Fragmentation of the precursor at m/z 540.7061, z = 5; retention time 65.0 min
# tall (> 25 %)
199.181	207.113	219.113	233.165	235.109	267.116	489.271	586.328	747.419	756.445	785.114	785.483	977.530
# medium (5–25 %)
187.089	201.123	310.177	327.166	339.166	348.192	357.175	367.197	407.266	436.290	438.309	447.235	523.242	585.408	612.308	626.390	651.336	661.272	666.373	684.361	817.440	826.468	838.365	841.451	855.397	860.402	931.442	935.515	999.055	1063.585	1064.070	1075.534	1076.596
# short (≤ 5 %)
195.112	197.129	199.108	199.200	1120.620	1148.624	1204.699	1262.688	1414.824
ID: ISFILEKENNPPLKVPTKEDLFK (almost certain, 99%)
Formula: C126H203N29O36
Mass error: -0.2 ppm
Explained intensity: 27%
Cleavages seen: 11 of 22
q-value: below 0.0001
Order not fixed by the main ion series: I1-S2, K7-N10, P12-L13, P16-K18, E19-D20, L21-K23
Explained peaks: 201.123 b2, 348.192 b3, 407.266 y3, 436.290 PPLK internal, 438.309 PLKV internal, 489.271 y8(2+), 651.336 y5, 666.373 y17(3+), 684.361 PTKEDL internal, 756.445 y13(2+), 977.530 y8, 999.055 y17(2+), 1063.585 y18(2+), 1076.596 y9, 1204.699 y10, 1414.824 y12
Probable co-eluting peptide: QEVPSWLENM[+15.9949]AFEHHYK [z=4] - 310.177 y2, 357.175 b3, 447.235 y3, 860.402 y6, 931.442 y7

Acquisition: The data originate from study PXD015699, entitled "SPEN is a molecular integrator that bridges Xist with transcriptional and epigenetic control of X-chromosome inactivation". The sample derives from Mus musculus. The sample: material: nuclear extract; extract: GFP-trap immunoprecipitate. Cleaved with trypsin. Fragment spectra were generated by HCD and measured on Q Exactive HF-X.